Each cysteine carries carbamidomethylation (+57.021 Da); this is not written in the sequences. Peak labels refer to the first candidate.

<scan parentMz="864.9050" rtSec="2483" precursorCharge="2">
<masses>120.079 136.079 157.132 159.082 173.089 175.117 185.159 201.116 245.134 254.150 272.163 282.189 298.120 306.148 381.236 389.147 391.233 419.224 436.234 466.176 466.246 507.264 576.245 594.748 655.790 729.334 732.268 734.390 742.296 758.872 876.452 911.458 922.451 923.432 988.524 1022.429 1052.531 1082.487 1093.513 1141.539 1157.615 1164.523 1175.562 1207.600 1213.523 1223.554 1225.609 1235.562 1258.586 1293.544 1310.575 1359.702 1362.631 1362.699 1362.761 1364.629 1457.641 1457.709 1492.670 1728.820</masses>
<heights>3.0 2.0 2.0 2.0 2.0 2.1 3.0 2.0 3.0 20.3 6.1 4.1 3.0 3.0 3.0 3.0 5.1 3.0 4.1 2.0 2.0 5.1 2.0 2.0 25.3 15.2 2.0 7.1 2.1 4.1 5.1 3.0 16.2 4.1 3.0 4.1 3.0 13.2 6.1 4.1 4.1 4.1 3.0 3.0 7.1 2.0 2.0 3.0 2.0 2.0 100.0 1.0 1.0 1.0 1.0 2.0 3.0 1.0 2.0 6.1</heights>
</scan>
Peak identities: imm(F) 120.079; y1+ 175.117; b3-H2O+ 254.150; b3+ 272.163; a4+ 391.233; b4+ 419.224; y3+ 436.234; y4+ 507.264; y11++ 655.790; y12++ 729.334; y6+ 734.390; y8+ 922.451; y9+ 1082.487; y10+ 1213.523; y11-NH3+ 1293.544; y11+ 1310.575; y12+ 1457.641
Proposed sequence: GTLFPMCGMNLAFNR
Match confidence: confident, 99%
Chemical formula: C75H117N21O20S3 | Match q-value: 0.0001

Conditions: The biological material was derived from Actinidia chinensis. Sample conditions: material: extracellular vesicles from pollen; treatment: germinated pollen; medium: germination medium (10% sucrose, boric acid, calcium nitrate). The protease used was trypsin. What were the spectra measured on? TripleTOF 6600.